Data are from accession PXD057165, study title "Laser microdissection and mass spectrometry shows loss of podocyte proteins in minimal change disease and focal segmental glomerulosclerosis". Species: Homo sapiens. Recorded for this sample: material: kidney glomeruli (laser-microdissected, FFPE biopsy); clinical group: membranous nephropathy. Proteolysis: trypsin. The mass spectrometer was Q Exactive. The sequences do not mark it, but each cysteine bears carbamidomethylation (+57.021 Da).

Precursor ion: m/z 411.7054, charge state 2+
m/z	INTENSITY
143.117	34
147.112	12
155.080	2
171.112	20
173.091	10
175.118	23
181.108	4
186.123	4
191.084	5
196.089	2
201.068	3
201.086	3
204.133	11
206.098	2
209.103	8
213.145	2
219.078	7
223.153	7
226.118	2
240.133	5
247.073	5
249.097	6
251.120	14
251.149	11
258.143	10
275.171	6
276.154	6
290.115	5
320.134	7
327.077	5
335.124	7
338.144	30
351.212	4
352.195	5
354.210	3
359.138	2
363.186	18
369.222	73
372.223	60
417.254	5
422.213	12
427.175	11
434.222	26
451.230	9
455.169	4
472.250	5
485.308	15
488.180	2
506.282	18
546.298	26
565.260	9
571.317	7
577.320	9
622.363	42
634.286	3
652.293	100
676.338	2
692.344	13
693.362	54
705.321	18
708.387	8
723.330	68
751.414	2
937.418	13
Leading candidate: VASMASEK, very strong, 99%
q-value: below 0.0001 | Organism: Gallus gallus | Observed mass: 821.396 Da | Residues whose order the peaks leave open: none
Labelled peaks: 143.12: a2, 147.11: y1, 171.11: b2, 209.10: y4-17^2, 240.13: b3-18, 258.14: b3, 276.15: y2, 290.12: internal ASM, 363.19: y3, 434.22: y4, 565.26: y5, 634.29: y6-18, 652.29: y6, 705.32: y7-18, 723.33: y7